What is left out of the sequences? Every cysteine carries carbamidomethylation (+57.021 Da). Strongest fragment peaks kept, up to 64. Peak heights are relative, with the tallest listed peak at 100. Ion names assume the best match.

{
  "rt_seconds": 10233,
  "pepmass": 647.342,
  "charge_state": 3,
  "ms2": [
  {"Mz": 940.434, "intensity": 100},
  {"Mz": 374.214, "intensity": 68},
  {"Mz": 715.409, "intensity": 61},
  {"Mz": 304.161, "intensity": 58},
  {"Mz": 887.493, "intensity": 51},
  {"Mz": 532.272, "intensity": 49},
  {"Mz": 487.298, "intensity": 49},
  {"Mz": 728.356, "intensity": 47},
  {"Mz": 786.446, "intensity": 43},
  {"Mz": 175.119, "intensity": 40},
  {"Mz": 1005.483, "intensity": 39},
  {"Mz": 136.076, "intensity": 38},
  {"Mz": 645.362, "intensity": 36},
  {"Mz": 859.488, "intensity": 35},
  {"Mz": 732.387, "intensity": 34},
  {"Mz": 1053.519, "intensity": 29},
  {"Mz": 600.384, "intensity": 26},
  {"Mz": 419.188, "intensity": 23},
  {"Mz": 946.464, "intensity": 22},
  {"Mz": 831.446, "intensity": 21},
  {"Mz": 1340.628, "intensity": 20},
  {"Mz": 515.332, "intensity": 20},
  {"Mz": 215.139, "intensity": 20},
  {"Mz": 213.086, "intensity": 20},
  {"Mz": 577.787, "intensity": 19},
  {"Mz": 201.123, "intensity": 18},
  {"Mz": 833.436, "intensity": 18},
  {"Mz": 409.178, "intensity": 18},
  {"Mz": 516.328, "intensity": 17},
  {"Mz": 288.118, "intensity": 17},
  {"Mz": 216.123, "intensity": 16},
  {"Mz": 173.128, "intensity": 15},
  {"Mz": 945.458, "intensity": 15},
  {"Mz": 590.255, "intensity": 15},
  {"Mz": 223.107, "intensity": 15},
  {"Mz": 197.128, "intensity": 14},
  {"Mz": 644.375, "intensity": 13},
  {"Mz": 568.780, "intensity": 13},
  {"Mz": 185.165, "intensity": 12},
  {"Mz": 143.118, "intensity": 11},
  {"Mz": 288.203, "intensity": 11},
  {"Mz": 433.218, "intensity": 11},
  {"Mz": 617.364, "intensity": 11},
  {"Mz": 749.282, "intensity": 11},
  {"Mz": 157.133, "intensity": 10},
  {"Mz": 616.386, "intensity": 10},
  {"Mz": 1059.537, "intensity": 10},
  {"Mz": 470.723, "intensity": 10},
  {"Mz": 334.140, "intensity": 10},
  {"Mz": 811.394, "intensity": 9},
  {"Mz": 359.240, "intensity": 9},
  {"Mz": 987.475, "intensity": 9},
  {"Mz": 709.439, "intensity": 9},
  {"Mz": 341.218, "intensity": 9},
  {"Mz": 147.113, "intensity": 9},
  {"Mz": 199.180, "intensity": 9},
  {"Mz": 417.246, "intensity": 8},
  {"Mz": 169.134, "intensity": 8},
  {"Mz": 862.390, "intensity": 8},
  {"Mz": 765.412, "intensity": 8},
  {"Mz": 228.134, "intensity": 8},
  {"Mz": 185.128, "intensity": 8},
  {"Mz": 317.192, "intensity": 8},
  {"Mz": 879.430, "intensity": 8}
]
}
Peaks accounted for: y(1)+ +R at 175.12, y(3)+ +AA at 317.19, y(4)+ +G at 374.21, y(5)+ +I at 487.30, y(6)+ +L at 600.38, y(7)+ +D at 715.41, y(8)+ +A at 786.45, y(9)+ +T at 887.49, b(6)+ at 728.36, b(8)+ +PD at 940.43, b(8)++ at 470.72, b(9)+ +I at 1053.52, b(10)++ +T at 577.79, b(12)+ +AD at 1340.63, b(10)-H2O++ at 568.78, int(IT-H2O) at 197.13, int(DP) at 213.09, int(IT) at 215.14, int(TAD) at 288.12
Proposed sequence: VRLEDDPDITADLIGAAR (prob. 0.99)
Modifications: none
Chemical formula: C82H138N24O30
Calculated mass: 1939.0011 Da
Share of listed intensity explained: 46%
Observed mass: 1939.004 Da
Order not fixed by the main ion series: V1-D6, P7-D8

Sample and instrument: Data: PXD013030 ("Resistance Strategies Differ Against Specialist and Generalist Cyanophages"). Sample conditions: organism: Synechococcus; treatment: cyanophage infection. The protein sample was treated with trypsin for digestion. MS instrument: Q Exactive | fragmentation: HCD.